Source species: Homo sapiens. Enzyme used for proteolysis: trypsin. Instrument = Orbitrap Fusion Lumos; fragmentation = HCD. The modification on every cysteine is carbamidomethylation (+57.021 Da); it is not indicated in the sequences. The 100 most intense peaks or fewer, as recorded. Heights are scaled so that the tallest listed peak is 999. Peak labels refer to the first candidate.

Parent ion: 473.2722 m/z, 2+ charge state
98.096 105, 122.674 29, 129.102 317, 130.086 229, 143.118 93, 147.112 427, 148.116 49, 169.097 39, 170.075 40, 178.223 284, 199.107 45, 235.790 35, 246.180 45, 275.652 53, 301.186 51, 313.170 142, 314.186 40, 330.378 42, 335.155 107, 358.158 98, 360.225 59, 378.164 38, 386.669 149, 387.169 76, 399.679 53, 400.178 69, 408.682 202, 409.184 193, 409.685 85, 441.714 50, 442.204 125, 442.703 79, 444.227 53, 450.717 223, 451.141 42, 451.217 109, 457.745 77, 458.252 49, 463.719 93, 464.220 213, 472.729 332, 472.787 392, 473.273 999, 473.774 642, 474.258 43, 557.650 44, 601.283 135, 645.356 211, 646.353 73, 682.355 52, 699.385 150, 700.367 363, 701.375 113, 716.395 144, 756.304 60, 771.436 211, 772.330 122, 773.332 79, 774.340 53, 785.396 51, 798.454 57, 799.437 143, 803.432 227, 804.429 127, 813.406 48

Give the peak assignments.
{"147.112": "y1", "246.180": "y2", "360.225": "y4", "645.356": "y7", "716.395": "y8", "803.432": "y9", "301.186": "b3", "700.367": "b8", "799.437": "b9", "129.102": "y1-H2O", "130.086": "y1-NH3", "313.170": "b7-H2O++", "682.355": "b8-H2O", "771.436": "a9", "473.273": "precursor++", "148.116": "y1 M+1", "473.774": "precursor++ M+1", "701.375": "b8 M+1", "804.429": "y9 M+1"}

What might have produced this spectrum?
K(me)SAPSTGGVK
ID confidence: 0.90

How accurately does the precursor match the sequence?
The computed m/z is 473.2718; the error is therefore +0.8 ppm.

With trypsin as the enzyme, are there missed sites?
No missed sites.

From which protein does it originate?
Histone H3.3 (H3-3A, P84243), residues 28 to 37.

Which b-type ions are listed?
b3, b8 and b9.